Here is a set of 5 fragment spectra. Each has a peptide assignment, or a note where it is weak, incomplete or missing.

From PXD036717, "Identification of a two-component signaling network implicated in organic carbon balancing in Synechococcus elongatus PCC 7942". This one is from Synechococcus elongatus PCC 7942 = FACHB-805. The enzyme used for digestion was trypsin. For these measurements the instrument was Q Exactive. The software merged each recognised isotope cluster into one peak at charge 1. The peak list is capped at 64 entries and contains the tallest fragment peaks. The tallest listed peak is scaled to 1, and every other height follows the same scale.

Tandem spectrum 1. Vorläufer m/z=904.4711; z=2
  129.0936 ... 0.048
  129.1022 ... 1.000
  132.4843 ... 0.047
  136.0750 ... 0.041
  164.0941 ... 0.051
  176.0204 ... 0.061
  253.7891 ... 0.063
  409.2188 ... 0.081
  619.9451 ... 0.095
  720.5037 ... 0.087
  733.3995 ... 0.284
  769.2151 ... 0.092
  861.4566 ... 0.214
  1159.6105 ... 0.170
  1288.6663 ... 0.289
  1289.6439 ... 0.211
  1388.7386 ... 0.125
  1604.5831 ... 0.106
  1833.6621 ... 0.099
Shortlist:
1) EYKVEANIGAPQVAYR | 90%
PTMs: none
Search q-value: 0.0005
Protein's organism: Synechococcus elongatus
Precursor neutral mass: 1806.928 Da
Annotation: 1288.6663 [y12]; 733.3995 [y6]; 861.4566 [y8]; 1159.6105 [y11]; 409.2188 [y3]; 136.0750 [Imm-Y]

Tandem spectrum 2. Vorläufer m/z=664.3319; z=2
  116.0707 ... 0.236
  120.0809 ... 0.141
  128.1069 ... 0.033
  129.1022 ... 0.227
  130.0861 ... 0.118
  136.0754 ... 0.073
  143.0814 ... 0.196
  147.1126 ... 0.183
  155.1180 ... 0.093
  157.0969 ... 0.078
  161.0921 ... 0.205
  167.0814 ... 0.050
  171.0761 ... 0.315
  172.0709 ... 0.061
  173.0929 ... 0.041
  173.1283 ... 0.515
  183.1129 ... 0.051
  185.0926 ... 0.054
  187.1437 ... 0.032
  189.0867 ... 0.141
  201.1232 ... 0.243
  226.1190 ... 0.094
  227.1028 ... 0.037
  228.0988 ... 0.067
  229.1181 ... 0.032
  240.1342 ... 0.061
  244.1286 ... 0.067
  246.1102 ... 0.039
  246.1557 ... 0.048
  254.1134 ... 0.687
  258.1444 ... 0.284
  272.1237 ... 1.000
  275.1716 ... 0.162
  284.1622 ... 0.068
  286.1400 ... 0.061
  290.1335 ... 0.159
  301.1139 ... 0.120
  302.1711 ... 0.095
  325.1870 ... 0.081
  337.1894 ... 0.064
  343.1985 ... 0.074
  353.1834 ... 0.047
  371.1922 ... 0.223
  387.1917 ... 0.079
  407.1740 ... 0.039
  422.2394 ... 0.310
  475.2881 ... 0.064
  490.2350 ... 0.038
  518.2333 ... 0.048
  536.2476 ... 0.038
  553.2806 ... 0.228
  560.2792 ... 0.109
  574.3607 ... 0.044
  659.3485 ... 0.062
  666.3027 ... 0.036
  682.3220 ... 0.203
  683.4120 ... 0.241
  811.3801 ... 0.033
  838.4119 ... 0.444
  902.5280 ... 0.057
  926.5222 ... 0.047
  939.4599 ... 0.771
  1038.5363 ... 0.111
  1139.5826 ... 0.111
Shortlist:
1) STTVTGVEMFQK | 99%
PTMs: none
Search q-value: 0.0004
Protein's organism: Synechococcus elongatus
Precursor neutral mass: 1326.649 Da
Annotation: 272.1237 [b3-18]; 939.4599 [y8]; 173.1283 [int TV-28]; 838.4119 [y7]; 171.0761 [b2-18]; 422.2394 [y3]; 258.1444 [y2-17]; 201.1232 [int TV]; 553.2806 [y4]; 129.1022 [y1-18]; 371.1922 [b4-18]; 161.0921 [a2]; 682.3220 [y5]; 147.1126 [y1]; 275.1716 [y2]; 290.1335 [b3]; 120.0809 [Imm-F]; 189.0867 [b2]; 130.0861 [y1-17]; 1139.5826 [y10]; 1038.5363 [y9]; 302.1711 [int TTV]; 157.0969 [int GV]; 284.1622 [int TTV-18]; 286.1400 [int GVE]; 183.1129 [int TV-18]; 407.1740 [int MFQ]; 536.2476 [y4-17]; 229.1181 [int VE]

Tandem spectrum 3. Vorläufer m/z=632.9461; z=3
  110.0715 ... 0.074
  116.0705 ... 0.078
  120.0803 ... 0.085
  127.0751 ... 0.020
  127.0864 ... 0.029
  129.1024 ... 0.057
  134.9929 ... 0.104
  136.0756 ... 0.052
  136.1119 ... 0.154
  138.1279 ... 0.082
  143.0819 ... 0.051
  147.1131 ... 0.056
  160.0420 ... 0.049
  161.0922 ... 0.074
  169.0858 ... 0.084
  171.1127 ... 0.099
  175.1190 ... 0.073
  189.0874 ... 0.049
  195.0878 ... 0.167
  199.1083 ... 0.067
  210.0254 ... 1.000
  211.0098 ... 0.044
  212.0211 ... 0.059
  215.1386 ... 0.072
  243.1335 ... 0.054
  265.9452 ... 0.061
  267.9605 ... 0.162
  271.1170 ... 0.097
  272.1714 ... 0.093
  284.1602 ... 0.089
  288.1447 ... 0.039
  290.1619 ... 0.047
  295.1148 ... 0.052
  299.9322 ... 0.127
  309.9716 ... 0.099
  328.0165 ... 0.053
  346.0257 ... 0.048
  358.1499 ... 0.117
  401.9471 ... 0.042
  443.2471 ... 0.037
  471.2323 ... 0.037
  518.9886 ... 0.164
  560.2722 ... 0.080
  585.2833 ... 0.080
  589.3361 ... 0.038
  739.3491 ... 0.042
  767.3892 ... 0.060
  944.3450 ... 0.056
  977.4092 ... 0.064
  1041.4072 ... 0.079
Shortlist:
1) GHYLNVTAPTC(cam)EEM(ox)MK | 50%
2) GHYLNVTAPTC(cam)EEMM(ox)K | 40%
Protein's organism: Synechococcus elongatus
Precursor neutral mass: 1895.816 Da
Annotation for the first candidate: 195.0878 [b2]; 358.1499 [b3]; 585.2833 [b5]; 1041.4072 [y8]; 110.0715 [Imm-H]; 977.4092 [y8-64]; 767.3892 [b7-18]; 129.1024 [y1-18]; 147.1131 [y1]; 944.3450 [y7]; 136.0756 [Imm-Y]; 471.2323 [b4]

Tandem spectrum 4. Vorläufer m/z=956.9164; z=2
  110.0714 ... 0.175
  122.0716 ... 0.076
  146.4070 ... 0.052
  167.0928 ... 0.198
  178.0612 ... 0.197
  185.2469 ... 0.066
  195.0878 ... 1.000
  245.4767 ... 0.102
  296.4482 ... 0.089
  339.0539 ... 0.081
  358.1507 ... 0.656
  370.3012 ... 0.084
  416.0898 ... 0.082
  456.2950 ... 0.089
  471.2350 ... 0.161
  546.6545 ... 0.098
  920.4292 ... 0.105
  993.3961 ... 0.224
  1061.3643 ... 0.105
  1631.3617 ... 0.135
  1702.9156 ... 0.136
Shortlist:
1) GHYLNVTAPTC(cam)EEM(ox)M(ox)K | 60%
Precursor neutral mass: 1911.818 Da
Annotation: 195.0878 [b2]; 358.1507 [b3]; 993.3961 [y8-64]; 167.0928 [a2]; 110.0714 [Imm-H]; 471.2350 [b4]

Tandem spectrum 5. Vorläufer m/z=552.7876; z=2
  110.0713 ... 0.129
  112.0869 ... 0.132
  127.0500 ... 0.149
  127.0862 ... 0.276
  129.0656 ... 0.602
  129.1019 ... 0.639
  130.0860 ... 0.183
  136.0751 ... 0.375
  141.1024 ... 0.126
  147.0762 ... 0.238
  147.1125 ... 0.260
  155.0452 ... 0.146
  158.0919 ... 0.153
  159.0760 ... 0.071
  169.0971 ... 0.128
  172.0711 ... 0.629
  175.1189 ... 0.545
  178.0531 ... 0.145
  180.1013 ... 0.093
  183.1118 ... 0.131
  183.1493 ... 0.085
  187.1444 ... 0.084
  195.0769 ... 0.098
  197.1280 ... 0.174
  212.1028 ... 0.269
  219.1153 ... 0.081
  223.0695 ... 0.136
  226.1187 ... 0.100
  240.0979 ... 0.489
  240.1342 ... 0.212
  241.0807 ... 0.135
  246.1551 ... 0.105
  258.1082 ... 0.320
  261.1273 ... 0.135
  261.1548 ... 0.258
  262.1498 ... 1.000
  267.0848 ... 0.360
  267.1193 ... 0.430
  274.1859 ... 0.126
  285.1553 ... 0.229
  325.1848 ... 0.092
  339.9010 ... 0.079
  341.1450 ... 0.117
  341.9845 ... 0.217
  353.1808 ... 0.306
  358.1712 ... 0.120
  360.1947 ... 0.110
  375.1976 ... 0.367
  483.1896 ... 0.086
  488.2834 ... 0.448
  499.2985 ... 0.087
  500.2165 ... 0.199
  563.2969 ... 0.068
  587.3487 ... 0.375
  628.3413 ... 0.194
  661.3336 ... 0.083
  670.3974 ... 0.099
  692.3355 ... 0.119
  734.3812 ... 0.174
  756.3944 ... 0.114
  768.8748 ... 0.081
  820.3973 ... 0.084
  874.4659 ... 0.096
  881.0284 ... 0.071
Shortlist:
1) EQIM(ox)VLNNK | 99%
PTMs: oxidation on M4
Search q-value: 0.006
Precursor neutral mass: 1103.561 Da
Annotation: 129.1019 [y1-18]; 240.0979 [b2-18]; 488.2834 [y4]; 587.3487 [y5]; 375.1976 [y3]; 258.1082 [b2]; 353.1808 [b3-18]; 147.1125 [y1]; 261.1548 [y2]; 500.2165 [b4-18]; 130.0860 [y1-17]; 734.3812 [y6]; 241.0807 [b2-17]; 358.1712 [y3-17]; 360.1947 [int IM(ox)V]